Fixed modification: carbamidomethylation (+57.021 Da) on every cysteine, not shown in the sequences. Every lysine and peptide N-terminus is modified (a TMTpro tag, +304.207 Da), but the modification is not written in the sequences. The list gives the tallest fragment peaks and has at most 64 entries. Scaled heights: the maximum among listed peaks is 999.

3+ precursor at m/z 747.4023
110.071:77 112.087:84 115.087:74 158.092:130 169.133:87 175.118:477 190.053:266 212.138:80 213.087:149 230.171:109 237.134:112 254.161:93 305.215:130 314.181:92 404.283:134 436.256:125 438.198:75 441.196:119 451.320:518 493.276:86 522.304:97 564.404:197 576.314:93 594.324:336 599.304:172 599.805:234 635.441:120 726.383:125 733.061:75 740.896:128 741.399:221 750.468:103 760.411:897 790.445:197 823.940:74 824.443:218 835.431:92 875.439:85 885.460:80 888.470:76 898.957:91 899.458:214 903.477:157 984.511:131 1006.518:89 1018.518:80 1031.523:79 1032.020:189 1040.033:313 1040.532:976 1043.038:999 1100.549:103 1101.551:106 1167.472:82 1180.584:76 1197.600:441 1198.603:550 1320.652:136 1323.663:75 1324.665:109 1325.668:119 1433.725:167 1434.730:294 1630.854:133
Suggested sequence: MGTPVPRPPQDMGQIGVR
Assignment confidence: 99%
Close rivals: nothing close
Modifications: only the fixed ones
Formula: C90[13C]7H163N27[15N]2O27S2
Calculated monoisotopic mass: 2239.1890 Da
Matched intensity: 43%
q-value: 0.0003
Protein: Splicing factor 3B subunit 2 (SF3B2, Q13435)
Organism: Homo sapiens
Order not shown by the fragments: P4-V5, P6-R7, P9-Q10, M12-Q14, I15-V17
Interpreted peaks: 112.087 [imm R-NH3]; 158.092 [y1-NH3]; 175.118 [y1]; 305.215 [tag ion]; 314.181 [y3-NH3]; 436.256 [b1]; 438.198 [int. PPQD]; 493.276 [b2]; 522.304 [b7(2+)]; 576.314 [b3-H2O]; 594.324 [b3]; 599.304 [y11(2+)]; 599.805 [y11(2+) M+1]; 740.896 [b11(2+)]; 741.399 [precursor-H2O(3+)]; 760.411 [y7]; 790.445 [b5]; 823.940 [y15(2+)]; 875.439 [y8]; 898.957 [b14(2+)]; 1100.549 [y10]; 1101.551 [y10 M+1]; 1180.584 [y11-NH3]; 1197.600 [y11]; 1198.603 [y11 M+1]; 1433.725 [y13-NH3]

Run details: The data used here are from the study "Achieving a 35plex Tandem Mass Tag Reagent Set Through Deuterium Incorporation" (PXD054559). The sample was sourced from Homo sapiens. The sample: material: cells. Digestion enzyme: trypsin. Precursor fragmentation: HCD.